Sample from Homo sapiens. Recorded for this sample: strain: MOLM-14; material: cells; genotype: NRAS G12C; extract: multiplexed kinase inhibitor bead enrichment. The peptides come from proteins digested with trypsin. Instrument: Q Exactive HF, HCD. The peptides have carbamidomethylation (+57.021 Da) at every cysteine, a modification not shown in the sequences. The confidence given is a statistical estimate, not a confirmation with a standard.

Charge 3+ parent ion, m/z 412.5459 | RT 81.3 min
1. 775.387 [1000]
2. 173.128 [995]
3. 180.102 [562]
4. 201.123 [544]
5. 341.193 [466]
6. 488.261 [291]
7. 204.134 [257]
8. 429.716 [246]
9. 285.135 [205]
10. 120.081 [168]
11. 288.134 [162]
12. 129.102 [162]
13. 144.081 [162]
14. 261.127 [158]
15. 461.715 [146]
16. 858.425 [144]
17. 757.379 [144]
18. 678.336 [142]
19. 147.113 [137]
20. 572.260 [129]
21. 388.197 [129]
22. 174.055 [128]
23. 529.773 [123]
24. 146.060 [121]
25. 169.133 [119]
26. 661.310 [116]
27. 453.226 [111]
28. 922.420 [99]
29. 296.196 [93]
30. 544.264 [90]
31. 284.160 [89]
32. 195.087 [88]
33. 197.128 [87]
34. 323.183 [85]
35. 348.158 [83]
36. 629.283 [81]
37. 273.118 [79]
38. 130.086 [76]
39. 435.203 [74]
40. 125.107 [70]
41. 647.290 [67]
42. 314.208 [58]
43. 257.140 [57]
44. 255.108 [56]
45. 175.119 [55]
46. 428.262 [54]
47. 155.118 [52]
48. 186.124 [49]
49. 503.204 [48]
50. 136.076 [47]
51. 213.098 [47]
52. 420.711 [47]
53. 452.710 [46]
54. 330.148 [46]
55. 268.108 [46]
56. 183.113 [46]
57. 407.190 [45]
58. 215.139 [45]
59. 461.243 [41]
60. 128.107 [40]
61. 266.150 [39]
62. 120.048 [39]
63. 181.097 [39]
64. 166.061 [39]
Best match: LSLM(ox)PW(kyn)FHGK [90%]
Mods: oxidation on M4 and oxidation to kynurenine on W6
Share of listed intensity explained: 71%
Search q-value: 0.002
Neutral mass: 1234.616 Da
Order not shown by the fragments: L1-S2
Marked peaks:
- Imm-F, 120.08
- y1-H2O, 129.10
- y1-NH3, 130.09
- y1, 147.11
- a2, 173.13
- b2-H2O, 183.11
- y2-H2O, 186.12
- int HG, 195.09
- b2, 201.12
- y2, 204.13
- int FH-CO, 257.14
- int LM(ox), 261.13
- int FH, 285.14
- int PW(kyn), 288.13
- b3-H2O, 296.20
- b3, 314.21
- y3-H2O, 323.18
- int SLM(ox)-H2O, 330.15
- y3, 341.19
- int SLM(ox), 348.16
- y6++, 388.20
- y7-CH4SO++, 429.72
- int PW(kyn)F, 435.20
- b4, 461.24
- y7++, 461.72
- y4, 488.26
- int PW(kyn)FH, 572.26
- int PW(kyn)FHG, 629.28
- y5-NH3, 661.31
- y5, 678.34
- y6, 775.39
- y7-CH4SO, 858.43
- y7, 922.42